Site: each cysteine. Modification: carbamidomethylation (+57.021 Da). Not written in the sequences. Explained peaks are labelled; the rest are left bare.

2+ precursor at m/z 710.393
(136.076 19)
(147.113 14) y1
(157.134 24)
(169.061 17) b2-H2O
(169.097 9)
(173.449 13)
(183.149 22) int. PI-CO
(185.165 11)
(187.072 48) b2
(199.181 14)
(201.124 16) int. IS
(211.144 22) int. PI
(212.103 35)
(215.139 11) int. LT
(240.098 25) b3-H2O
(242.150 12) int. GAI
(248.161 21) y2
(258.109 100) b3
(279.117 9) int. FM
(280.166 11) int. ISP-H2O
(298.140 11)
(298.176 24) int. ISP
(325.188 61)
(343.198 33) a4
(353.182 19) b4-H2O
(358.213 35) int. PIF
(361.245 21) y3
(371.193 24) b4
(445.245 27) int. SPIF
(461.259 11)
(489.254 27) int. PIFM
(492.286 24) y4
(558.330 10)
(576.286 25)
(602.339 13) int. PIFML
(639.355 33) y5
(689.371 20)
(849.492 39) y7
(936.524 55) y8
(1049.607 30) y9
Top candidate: EGAIISPIFMLTK
ID confidence: 0.90
Modifications: none
Calculated monoisotopic mass: 1418.7843 Da
Backbone bonds with an ion: 10 of 12
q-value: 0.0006
Protein's organism: Fusobacterium nucleatum
Precursor neutral mass: 1418.771 Da

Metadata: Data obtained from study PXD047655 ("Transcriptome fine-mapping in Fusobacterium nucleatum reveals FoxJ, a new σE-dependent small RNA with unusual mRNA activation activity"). This sample is of Fusobacterium nucleatum subsp. nucleatum ATCC 23726 origin. The sample: strain: ATCC 23726; material: cells; genome: NZ_CP028109.1. Proteins were subjected to digestion with trypsin. Data were collected with HCD fragmentation on Orbitrap Fusion.